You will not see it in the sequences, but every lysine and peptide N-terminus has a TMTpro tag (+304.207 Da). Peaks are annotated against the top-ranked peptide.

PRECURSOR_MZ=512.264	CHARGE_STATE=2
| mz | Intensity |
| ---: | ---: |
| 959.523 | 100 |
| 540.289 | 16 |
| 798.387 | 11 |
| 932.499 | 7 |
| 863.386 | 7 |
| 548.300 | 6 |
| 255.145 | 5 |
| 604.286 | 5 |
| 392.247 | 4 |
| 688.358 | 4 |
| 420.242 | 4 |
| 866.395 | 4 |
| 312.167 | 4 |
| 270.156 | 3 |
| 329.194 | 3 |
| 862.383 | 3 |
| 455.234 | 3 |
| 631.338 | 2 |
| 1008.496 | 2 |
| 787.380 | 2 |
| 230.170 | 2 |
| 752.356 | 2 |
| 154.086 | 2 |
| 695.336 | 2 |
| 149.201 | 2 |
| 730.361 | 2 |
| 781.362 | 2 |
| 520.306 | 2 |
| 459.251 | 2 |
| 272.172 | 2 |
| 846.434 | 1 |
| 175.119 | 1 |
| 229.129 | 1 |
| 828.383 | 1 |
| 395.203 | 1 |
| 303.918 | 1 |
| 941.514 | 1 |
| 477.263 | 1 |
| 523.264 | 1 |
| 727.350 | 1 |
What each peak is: 175.119 y1 +R; 272.172 y2 +P; 329.194 y3 +G; 604.286 y6 +GAM[+15.9949]; 420.242 b1 +D; 477.263 b2 +G; 548.300 b3 +A; 695.336 b4 +M[+15.9949]; 752.356 b5 +G; 255.145 y2-NH3; 312.167 y3-NH3; 540.289 y6-CH4SO; 459.251 b2-H2O; 631.338 b4-CH4SO; 688.358 b5-CH4SO; 392.247 a1; 520.306 a3
Peptide: DGAM[+15.9949]GPR - 99%
Modified residues: oxidation on M4
Molecular formula: C35[13C]7H71N11[15N]2O14S
Calculated monoisotopic mass: 1022.5140 Da
Protein match: Collagen alpha-1(XII) chain (Col12a1, Q60847)
Position in protein: 2849-2855
Measured neutral mass: 1022.513 Da

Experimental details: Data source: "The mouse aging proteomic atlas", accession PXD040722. The sample under study is from Mus musculus. The sample: strain: C57BL/6J; genotype: wild type; mixed in run: ages 6, 15, 24 and 30 months. Proteins were cut into peptides with trypsin. Acquisition instrument: Orbitrap Fusion Lumos.